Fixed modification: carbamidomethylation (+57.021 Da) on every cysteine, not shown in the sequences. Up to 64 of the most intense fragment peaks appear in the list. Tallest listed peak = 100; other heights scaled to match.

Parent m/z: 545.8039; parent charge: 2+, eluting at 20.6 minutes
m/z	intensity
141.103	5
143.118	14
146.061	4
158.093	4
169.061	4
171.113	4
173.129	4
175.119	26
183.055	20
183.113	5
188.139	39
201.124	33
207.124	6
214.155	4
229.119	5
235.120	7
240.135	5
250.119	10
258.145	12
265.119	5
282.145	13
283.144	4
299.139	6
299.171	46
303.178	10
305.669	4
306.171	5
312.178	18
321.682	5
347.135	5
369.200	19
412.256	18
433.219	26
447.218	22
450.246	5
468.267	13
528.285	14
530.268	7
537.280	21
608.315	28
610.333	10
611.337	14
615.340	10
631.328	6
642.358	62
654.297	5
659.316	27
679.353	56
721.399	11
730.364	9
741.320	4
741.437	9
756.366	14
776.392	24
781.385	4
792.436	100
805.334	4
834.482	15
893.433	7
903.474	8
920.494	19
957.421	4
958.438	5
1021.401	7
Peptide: [Acetyl]-KQLAASAGFR (confident)
Chemical formula: C48H79N15O14
Error: +0.1 ppm
Bonds covered: 7 of 9
Protein match: eEF1A lysine and N-terminal methyltransferase (METTL13, Q8N6R0)
Neutral mass: 1089.593 Da
Peak labels:
m/z 792.436: y8+
m/z 679.353: y7+
m/z 299.171: b2+
m/z 608.315: y6+
m/z 175.119: y1+
m/z 433.219: y4-NH3+
m/z 537.280: y5+
m/z 920.494: y9+
m/z 312.178: b6-H2O++
m/z 412.256: b3+
m/z 143.118: a1+
m/z 282.145: b2-NH3+
m/z 903.474: y9-NH3+
m/z 450.246: y4+
m/z 171.113: b1+
m/z 158.093: y1-NH3+

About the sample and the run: Origin (species): Homo sapiens. The sample: run type: fraction series; strain: Jurkat; material: cell lysate; extract: ubiquitinated peptides (COFRADIC enrichment); method: Q Exactive. Proteolysis: trypsin. Fragmentation | HCD.